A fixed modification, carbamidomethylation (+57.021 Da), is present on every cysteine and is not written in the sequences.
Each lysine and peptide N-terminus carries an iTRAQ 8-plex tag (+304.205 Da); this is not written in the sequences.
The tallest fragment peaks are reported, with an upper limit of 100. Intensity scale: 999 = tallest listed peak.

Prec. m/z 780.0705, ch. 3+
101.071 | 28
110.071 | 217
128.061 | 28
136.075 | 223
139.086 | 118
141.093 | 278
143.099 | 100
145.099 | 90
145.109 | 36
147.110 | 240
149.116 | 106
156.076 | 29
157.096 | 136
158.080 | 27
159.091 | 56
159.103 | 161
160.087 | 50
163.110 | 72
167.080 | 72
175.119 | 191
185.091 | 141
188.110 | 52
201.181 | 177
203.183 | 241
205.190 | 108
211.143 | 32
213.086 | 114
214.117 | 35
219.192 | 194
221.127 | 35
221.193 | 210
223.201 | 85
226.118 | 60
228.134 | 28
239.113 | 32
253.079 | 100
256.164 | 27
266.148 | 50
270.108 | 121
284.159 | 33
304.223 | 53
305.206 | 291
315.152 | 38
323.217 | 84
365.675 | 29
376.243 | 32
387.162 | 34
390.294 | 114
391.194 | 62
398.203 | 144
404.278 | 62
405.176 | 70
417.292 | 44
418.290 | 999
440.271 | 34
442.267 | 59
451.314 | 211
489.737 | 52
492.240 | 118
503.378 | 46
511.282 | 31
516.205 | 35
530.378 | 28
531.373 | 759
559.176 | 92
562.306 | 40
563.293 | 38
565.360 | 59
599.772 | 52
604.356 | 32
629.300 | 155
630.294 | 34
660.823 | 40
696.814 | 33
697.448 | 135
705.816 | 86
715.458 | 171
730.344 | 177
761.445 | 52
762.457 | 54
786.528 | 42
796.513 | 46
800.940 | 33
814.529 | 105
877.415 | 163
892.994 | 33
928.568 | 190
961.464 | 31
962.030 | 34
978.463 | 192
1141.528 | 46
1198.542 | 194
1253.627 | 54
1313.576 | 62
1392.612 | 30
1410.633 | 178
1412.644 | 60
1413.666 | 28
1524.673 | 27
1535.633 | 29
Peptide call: ILPSVNPDGYTFTHTSER
Confidence: almost certain, 99%
Lower-ranked matches: none in contention
Chemical formula: C97[13C]7H160N27[15N]O33
Theoretical neutral mass: 2337.1908 Da
Error: -0.5 ppm
Backbone bonds with an ion: 15 of 17
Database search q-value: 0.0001
Protein: Carboxypeptidase A2-like (C7M84_015306, A0A423U9K3)
Location: 243-260
Organism: Penaeus vannamei
Precursor neutral mass: 2337.190 Da
Specificity: one end was not made by the enzyme
Peak assignments:
imm(H) 110.07
imm(Y) 136.08
internal-PS-28 157.10
internal-PS-18 167.08
y1 175.12
internal-PS 185.09
internal-LP 211.14
internal-PD 213.09
internal-VN 214.12
internal-TH 239.11
internal-PSV-18 266.15
internal-PDG 270.11
internal-PSV 284.16
y5^2 315.15
y6^2 365.68
a1 390.29
y3 391.19
internal-PSVN 398.20
b1 418.29
y8^2 489.74
y4 492.24
a2 503.38
b2 531.37
y10^2 599.77
y5 629.30
y12-18^2 696.81
b4-18 697.45
y12^2 705.82
b4 715.46
y6 730.34
b5-18 796.51
b5 814.53
y7 877.42
b6 928.57
y8 978.46
y9 1141.53
y10 1198.54
y11 1313.58
y12-18 1392.61
y12 1410.63
y13 1524.67

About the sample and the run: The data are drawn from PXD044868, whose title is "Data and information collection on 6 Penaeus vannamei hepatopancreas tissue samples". The sample material stems from Penaeus vannamei. Sample conditions: material: hepatopancreas; treatment: white spot syndrome virus infection; time: 12 h post infection. Proteolysis: trypsin. The data come from Q Exactive HF.